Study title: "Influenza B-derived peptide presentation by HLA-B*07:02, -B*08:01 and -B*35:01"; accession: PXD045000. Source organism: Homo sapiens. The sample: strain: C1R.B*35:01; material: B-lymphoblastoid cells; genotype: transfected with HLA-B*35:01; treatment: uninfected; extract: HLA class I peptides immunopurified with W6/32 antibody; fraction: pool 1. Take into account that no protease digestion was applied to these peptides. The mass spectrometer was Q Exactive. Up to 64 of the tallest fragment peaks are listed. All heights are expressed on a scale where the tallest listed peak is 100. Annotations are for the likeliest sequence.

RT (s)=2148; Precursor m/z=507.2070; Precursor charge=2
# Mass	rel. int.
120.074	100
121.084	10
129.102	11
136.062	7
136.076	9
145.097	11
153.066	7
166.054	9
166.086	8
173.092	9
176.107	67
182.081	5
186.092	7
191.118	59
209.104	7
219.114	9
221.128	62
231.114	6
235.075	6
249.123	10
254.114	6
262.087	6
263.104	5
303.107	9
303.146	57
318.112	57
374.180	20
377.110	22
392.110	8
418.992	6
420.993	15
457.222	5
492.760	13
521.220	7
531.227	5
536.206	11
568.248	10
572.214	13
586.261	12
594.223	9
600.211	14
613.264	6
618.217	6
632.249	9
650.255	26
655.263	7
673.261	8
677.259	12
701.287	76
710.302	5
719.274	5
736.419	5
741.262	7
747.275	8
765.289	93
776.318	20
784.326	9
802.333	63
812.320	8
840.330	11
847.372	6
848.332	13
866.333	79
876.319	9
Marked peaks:
| m/z | ion |
|---|---|
| 166.09 | y1 |
| 303.15 | y2 |
| 374.18 | y3 |
| 521.22 | y4 |
| 650.26 | y5 |
| 765.29 | y6 |
| 866.33 | y7 |
| 249.12 | b2 |
| 848.33 | b7 |
| 457.22 | y4-CH4SO |
| 586.26 | y5-CH4SO |
| 632.25 | y5-H2O |
| 701.29 | y6-CH4SO |
| 747.28 | y6-H2O |
| 802.33 | y7-CH4SO |
| 231.11 | b2-H2O |
| 784.33 | b7-CH4SO |
| 221.13 | a2 |
| 392.11 | int(DEM[Oxidation]) |
Ranking:
#1 FTDEM[Oxidation]AHF, probability 99%
Molecular formula: C45H60N10O15S | Monoisotopic mass: 1012.3960 Da | Mass error: +3.4 ppm | Share of listed intensity explained: 47% | Neutral mass: 1012.399 Da | Residues the ladder does not order: none